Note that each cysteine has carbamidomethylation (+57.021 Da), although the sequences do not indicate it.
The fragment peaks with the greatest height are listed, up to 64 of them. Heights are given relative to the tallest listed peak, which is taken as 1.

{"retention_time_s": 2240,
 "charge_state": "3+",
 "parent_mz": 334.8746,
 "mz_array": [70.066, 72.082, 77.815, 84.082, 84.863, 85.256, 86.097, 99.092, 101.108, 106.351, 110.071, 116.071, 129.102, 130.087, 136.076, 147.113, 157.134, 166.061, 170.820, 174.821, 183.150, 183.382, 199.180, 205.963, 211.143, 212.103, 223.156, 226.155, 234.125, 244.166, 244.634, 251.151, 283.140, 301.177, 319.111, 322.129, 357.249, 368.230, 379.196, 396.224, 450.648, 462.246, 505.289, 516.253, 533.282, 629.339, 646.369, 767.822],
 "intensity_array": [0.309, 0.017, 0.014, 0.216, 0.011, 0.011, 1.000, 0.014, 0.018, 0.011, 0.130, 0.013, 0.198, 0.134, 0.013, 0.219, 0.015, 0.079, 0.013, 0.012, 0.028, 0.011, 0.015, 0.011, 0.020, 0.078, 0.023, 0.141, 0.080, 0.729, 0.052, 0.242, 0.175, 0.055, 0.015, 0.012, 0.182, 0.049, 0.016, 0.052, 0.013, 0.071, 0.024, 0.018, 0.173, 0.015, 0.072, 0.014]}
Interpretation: IHPNALIPK
Confidence: secure, 99%
Modifications: none
Calculated monoisotopic mass: 1001.6022 Da
Protein match: Deoxyuridine 5'-triphosphate nucleotidohydrolase (dut, O25536)
Organism: Helicobacter pylori
Neutral mass: 1001.602 Da
Annotation: 147.113 [y1]; 244.166 [y2]; 357.249 [y3]; 251.151 [b2]; 462.246 [b4]; 533.282 [b5]; 646.369 [b6]; 129.102 [y1-H2O]; 130.087 [y1-NH3]; 226.155 [y2-H2O]; 516.253 [b5-NH3]; 629.339 [b6-NH3]; 223.156 [a2]; 505.289 [a5]; 183.150 [int. IP-CO]; 211.143 [int. IP]; 212.103 [int. PN]; 283.140 [int. PNA]; 396.224 [int. PNAL]; 70.066 [P immonium]; 84.082 [K-NH3 immonium]; 86.097 [L/I immonium]; 101.108 [K immonium]; 110.071 [H immonium]

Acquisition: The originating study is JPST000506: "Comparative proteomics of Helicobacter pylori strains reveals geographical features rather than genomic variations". Sample details: organism: Helicobacter pylori. Peptides were generated by digestion with trypsin.